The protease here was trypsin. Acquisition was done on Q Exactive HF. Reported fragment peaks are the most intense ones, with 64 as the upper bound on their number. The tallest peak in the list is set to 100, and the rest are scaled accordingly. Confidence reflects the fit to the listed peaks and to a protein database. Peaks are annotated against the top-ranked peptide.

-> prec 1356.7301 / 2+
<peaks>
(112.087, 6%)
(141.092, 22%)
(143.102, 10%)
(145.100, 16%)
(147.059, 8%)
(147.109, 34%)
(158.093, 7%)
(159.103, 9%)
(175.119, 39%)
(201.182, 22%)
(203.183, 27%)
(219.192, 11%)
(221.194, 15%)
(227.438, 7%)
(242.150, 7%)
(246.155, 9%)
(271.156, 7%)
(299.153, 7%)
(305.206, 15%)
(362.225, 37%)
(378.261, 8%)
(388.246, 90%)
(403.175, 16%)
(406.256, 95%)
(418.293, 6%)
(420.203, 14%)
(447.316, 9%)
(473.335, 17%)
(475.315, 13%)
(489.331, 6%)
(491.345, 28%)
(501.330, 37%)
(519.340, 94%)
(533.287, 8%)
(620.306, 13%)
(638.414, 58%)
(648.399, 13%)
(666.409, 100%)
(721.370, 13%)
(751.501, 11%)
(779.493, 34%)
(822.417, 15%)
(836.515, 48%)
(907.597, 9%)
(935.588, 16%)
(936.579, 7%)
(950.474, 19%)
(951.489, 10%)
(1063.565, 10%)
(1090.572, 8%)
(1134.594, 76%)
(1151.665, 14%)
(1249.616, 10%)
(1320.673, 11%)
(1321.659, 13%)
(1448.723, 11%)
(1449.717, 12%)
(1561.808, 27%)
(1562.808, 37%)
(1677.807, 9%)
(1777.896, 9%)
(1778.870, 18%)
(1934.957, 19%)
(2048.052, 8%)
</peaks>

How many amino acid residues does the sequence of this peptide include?
It contains 22 residues.

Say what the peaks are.
175.12 (y1), 246.16 (y2), 420.20 (y3), 533.29 (y4), 620.31 (y5), 721.37 (y6), 822.42 (y7), 950.47 (y8), 1063.57 (y9), 1134.59 (y10), 1249.62 (y11), 1320.67 (y12), 1448.72 (y13), 1561.81 (y14), 1777.90 (y16), 406.26 (b1), 519.34 (b2), 666.41 (b3), 779.49 (b4), 836.52 (b5), 935.59 (b6), 1151.67 (b8), 158.09 (y1-NH3), 403.18 (y3-NH3), 501.33 (b2-H2O), 648.40 (b3-H2O), 378.26 (a1), 491.35 (a2), 638.41 (a3), 751.50 (a4), 907.60 (a6), 242.15 (int LQ), 112.09 (Imm-R-NH3), 1449.72 (y13 M+1), 1562.81 (y14 M+1)

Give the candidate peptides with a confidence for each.
(+304.21)-TLFLGVTDLQADAIQTTSLC(+71.04)AR, probability 90%

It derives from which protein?
Collagen alpha-1(XIV) chain (COL14A1, A0A452FPV4), residues 918 to 939 (shared; other genes: 7).

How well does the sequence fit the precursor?
Taking 1356.7308 as the calculated m/z, the error equals -0.5 ppm.